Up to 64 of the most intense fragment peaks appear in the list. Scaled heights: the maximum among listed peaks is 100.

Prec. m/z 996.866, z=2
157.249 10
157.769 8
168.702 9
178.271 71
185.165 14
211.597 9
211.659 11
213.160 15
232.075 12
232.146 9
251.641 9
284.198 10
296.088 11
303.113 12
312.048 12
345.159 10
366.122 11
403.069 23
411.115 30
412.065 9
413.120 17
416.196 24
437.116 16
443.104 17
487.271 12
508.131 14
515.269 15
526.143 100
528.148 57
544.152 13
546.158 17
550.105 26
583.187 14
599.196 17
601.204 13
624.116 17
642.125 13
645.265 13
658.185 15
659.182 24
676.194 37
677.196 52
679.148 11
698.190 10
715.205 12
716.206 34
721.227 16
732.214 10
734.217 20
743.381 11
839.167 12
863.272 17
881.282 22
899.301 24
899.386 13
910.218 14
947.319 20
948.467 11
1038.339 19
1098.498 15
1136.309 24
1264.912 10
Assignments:
  403.069 y3 +C(cam)S(ph)G
  550.105 y4 +M(ox)
  679.148 y5 +E
  839.167 y6 +C(cam)
  910.218 y7 +A
  1136.309 y9 +PE
  213.160 b2 +VI
  284.198 b3 +A
  515.269 b5 +C(cam)A
  743.381 b7 +ID
  1038.339 y9-H3PO4
  185.165 a2
  487.271 a5
Best match: VIAC(cam)AIDNPEAC(cam)EM(ox)C(cam)S(ph)G (secure, 99%)
Molecular formula: C74H122N21O33PS4
Monoisotopic mass: 1991.7134 Da
Bond coverage: 10 of 16

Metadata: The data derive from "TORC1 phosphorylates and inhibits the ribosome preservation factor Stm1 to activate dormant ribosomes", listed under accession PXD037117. The study's record names Saccharomyces cerevisiae and Homo sapiens. Recorded for this sample: extract: phosphopeptides (Fe(III)-IMAC enrichment). The experiment used Orbitrap Fusion Lumos as its mass spectrometer.